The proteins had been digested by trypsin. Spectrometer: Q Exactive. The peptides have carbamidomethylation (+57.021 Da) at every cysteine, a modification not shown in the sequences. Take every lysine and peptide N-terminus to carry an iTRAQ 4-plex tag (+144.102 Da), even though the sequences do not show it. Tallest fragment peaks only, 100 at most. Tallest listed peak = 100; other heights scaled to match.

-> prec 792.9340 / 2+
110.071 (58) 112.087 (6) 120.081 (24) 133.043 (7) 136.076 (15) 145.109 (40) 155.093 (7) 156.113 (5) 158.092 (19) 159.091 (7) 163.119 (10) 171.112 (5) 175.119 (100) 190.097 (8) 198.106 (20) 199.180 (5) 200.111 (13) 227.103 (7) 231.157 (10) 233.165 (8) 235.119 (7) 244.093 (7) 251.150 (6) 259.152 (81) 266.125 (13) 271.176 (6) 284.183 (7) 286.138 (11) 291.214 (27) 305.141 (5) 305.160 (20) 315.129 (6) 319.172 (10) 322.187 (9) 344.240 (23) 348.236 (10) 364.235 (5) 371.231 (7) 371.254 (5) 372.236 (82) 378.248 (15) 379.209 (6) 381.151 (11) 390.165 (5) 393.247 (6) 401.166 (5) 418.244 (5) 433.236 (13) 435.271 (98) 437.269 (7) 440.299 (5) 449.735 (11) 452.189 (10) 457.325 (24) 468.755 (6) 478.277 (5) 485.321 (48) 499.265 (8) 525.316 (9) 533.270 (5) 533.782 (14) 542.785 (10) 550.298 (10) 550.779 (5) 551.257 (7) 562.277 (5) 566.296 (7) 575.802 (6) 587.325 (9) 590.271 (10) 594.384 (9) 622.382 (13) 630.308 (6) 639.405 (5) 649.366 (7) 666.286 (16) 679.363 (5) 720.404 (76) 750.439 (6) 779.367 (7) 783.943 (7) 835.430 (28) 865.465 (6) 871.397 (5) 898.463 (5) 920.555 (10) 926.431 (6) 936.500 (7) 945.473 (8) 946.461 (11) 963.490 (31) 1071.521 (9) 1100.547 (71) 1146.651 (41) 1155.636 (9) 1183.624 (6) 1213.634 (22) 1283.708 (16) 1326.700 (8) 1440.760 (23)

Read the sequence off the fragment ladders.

The neutral mass is 1583.853 Da for the 2+ precursor at m/z 792.9340.

With water plus a proton (19.018) as the starting point, the y ladder from the C-terminus reads:
y1 175.119: +156.101 = R
y2 322.187: +147.068 = F
y3 435.271: +113.084 = L/I
y4 550.298: +115.027 = D
y5 649.366: +99.068 = V
y6 720.404: +71.038 = A
y7 835.430: +115.026 = D
y8 963.490: +128.060 = Q
y9 1100.547: +137.057 = H
y10 1213.634: +113.087 = L/I
From the final y ion to the full peptide (MH+): 371.23 = maybe A + R, or L/I + N, or Q + V, after taking off the terminal +144.10; order not shown

b ions: N-terminus first, starting mass one proton (1.007):
b1 259.152: +258.145 = N with the terminal +144.10
b2 372.236: +113.084 = L/I
b3 485.321: +113.085 = L/I
b4 622.382: +137.061 = H
b5 750.439: +128.057 = Q
b6 865.465: +115.026 = D
b7 936.500: +71.035 = A

Peptide matched to the spectrum: NLLHQDAVDLFR, computed mass 1583.854 Da. The masses do not tell L from I, so that choice is not read from the ladders.

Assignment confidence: 99%
Fragment matches: immonium H at 110.071; immonium R-NH3 at 112.087; immonium F at 120.081; intact tag at 145.109; y_1-NH3 at 158.092; internal AV at 171.112; y_1 at 175.119; a_1 at 231.157; internal QD at 244.093; internal LH at 251.150; b_1 at 259.152; internal HQ at 266.125; internal DAV at 286.138; y_2-NH3 at 305.160; internal QDA at 315.129; y_2 at 322.187; a_2 at 344.240; internal LLH at 364.235; b_2 at 372.236; internal LHQ at 379.209; internal HQD at 381.151; internal DAVD at 401.166; y_3-NH3 at 418.244; b_6++ at 433.236; y_3 at 435.271; internal HQDA at 452.189; a_3 at 457.325; b_7++ at 468.755; b_3 at 485.321; y_4-NH3 at 533.270; y_4 at 550.298; y_9++ at 550.779; b_9++ at 575.802; a_4 at 594.384; b_4 at 622.382; y_5 at 649.366; y_6 at 720.404; b_5 at 750.439; y_7 at 835.430; b_6 at 865.465; b_7 at 936.500; y_8-H2O at 945.473; y_8-NH3 at 946.461; y_8 at 963.490; y_9 at 1100.547; y_10 at 1213.634